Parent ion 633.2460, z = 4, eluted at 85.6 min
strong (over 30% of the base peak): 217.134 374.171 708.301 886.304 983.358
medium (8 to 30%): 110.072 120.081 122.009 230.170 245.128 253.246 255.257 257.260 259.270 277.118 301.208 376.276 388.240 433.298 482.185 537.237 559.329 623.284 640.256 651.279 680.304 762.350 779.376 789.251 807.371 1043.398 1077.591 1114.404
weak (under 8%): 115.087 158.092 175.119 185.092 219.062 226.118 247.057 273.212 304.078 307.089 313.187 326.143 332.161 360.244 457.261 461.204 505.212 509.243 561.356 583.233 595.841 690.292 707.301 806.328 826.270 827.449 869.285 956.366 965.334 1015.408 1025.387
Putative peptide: [+229.1629]-ASC[+45.9877]NGVC[+45.9877]SPFEMPPC[+45.9877]GTSAC[+45.9877]R (prob. 90%)
Assigned peaks:
* 708.301 = b(5)+
* 886.304 = y(8)+
* 983.358 = y(9)+
* 217.134 = int. PF-CO
* 374.171 = int. PFE
* 807.371 = b(6)+
* 245.128 = int. PF
* 651.279 = b(4)+
* 779.376 = a(6)+
* 789.251 = y(7)+
* 230.170 = cleaved tag
* 388.240 = b(2)+
* 537.237 = b(3)+
* 120.081 = imm(F)
* 640.256 = y(6)+
* 680.304 = a(5)+
* 301.208 = b(1)+
* 482.185 = y(4)+
* 277.118 = int. FE
* 623.284 = a(4)+
* 1043.398 = b(8)+
* 1114.404 = y(10)+
* 175.119 = y(1)+
* 509.243 = a(3)+
* 956.366 = b(7)+
* 185.092 = int. SP
* 273.212 = a(1)+
* 1025.387 = b(8)-H2O+
* 307.089 = y(2)-NH3+
* 219.062 = int. PC[+45.9877]-CO
* 690.292 = b(5)-H2O+
* 583.233 = y(5)+
* 869.285 = y(8)-NH3+
* 461.204 = int. SPFE
* 158.092 = y(1)-NH3+
* 332.161 = int. SPF
* 247.057 = int. PC[+45.9877]
* 360.244 = a(2)+
* 505.212 = int. PFEM
* 1015.408 = a(8)+
* 304.078 = int. PC[+45.9877]G

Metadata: The origin of the sample is Lathyrus oleraceus subsp. oleraceus. Recorded for this sample: material: seed protein isolate. Digestion of the proteins employed trypsin. Instrument for these spectra: Q Exactive.